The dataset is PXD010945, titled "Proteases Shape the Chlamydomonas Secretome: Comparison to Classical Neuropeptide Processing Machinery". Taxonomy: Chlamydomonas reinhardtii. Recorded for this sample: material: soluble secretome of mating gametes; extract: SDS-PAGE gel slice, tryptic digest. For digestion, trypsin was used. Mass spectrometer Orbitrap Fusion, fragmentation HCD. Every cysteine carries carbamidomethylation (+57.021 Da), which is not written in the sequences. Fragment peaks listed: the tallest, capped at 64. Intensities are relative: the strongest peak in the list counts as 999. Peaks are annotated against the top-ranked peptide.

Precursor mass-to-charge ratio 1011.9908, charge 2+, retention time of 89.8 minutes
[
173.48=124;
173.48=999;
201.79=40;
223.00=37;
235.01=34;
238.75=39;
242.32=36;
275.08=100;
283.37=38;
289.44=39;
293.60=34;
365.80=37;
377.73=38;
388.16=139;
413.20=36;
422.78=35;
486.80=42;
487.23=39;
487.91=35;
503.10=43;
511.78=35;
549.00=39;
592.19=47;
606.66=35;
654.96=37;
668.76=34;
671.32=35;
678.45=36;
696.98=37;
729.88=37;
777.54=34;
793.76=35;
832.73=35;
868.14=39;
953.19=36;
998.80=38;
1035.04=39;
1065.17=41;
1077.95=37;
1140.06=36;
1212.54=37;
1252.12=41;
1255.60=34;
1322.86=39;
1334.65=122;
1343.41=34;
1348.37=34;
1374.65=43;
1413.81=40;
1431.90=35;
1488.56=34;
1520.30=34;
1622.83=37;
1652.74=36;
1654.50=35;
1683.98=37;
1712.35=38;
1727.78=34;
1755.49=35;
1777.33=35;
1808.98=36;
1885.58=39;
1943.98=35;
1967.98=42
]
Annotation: [(1334.65, "y14+"), (275.08, "b2+ +CN"), (388.16, "b3+ +I"), (487.23, "b4+ +V"), (671.32, "b6-H2O+")]
Best match: CNIVTTPGSGFGPAGEGFVR [60%]
Neutral mass: 2021.967 Da